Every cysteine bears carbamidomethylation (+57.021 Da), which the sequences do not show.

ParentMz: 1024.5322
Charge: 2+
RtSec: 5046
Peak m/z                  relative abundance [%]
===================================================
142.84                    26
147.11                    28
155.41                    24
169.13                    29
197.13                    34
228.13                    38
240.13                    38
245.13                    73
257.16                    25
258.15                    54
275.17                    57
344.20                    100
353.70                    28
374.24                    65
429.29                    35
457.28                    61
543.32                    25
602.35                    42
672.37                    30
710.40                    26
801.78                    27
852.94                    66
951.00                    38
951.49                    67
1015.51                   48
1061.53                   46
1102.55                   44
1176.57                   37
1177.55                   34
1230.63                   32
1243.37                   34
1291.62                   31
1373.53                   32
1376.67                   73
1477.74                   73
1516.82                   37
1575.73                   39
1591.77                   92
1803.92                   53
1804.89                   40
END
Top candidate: FPVLNTSIDDKTDEVVQK
Estimated confidence: secure
Elemental formula: C90H146N22O32; Bond coverage: 15 of 17; Source protein: Dihydrolipoamide acetyltransferase component of pyruvate dehydrogenase complex (BATR1942_05070, A0ABM5LW19); Taxon: Bacillus atrophaeus; Precursor neutral mass: 2047.050 Da; Order not shown by the fragments: S7-I8, T12-D13
Marked peaks:
m/z 147.11: y(1)+
m/z 275.17: y(2)+
m/z 374.24: y(3)+
m/z 602.35: y(5)+
m/z 1061.53: y(9)+
m/z 1176.57: y(10)+
m/z 1376.67: y(12)+
m/z 1477.74: y(13)+
m/z 1591.77: y(14)+
m/z 852.94: y(15)++
m/z 1803.92: y(16)+
m/z 951.00: y(17)++
m/z 245.13: b(2)+
m/z 344.20: b(3)+
m/z 457.28: b(4)+
m/z 672.37: b(6)+
m/z 1102.55: b(10)+
m/z 1230.63: b(11)+
m/z 1575.73: b(14)+
m/z 951.49: b(17)++
m/z 257.16: y(2)-H2O+
m/z 258.15: y(2)-NH3+
m/z 429.29: a(4)+
m/z 1015.51: prec-H2O++
m/z 169.13: int(PV-CO)
m/z 197.13: int(PV)
m/z 228.13: int(LN)

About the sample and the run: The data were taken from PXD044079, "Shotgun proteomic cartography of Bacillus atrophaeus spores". The sample comes from Bacillus atrophaeus ATCC 9372. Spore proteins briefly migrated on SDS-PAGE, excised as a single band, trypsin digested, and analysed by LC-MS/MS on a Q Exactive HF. Recorded for this sample: strain: ATCC 9372; material: spores; extract: SDS-PAGE single band, trypsin digest. The proteins underwent trypsin digestion. Instrument | Q Exactive HF.